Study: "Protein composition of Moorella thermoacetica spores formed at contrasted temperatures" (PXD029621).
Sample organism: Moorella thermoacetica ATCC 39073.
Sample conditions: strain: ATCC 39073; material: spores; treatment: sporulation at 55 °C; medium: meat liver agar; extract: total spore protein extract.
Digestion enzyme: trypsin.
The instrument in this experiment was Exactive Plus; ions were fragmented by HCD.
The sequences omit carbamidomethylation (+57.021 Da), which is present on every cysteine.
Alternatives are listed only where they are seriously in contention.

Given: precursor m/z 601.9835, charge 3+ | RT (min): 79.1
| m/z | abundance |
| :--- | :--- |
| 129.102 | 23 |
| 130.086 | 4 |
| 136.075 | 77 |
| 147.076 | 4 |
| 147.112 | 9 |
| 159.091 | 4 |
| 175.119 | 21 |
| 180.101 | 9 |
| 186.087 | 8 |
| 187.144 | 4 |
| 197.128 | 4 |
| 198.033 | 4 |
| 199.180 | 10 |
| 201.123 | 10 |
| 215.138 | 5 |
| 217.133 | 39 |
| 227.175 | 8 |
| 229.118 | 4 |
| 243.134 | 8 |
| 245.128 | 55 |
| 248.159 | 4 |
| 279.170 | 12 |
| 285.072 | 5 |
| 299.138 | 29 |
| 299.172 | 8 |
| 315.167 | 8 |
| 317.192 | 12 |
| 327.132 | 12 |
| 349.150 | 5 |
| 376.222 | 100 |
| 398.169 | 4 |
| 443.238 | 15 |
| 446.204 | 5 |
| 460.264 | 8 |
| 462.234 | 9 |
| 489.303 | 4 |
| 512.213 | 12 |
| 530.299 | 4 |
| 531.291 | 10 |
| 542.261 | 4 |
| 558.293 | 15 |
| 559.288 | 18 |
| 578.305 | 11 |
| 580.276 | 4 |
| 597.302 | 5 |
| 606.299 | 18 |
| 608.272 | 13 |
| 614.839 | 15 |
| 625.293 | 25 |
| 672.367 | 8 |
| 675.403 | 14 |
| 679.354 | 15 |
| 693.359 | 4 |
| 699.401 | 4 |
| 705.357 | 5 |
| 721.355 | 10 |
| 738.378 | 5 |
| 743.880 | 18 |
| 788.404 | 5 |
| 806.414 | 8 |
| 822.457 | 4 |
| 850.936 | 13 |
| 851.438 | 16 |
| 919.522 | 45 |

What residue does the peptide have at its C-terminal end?
Residue: lysine (K).

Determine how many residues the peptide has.
15 residues long.

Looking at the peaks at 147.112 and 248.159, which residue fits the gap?
Between the peaks lies a gap of 101.047, matching threonine (T), for which the residue mass is 101.048.

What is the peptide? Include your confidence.
- YYANILM(+15.99)PFSNLITK | 0.99

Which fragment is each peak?
  129.102 y1-H2O
  130.086 y1-NH3
  136.075 immonium Y
  147.112 y1
  248.159 y2
  299.138 a2
  299.172 internal ANI
  315.167 internal SNL
  327.132 b2
  349.150 internal YAN
  398.169 b3
  446.204 internal PFSN
  460.264 y8++
  462.234 internal YANI
  512.213 b4
  559.288 internal PFSNL
  597.302 a5
  608.272 b5-NH3
  625.293 b5
  672.367 internal PFSNLI
  675.403 y6
  721.355 b6-NH3
  738.378 b6
  919.522 y8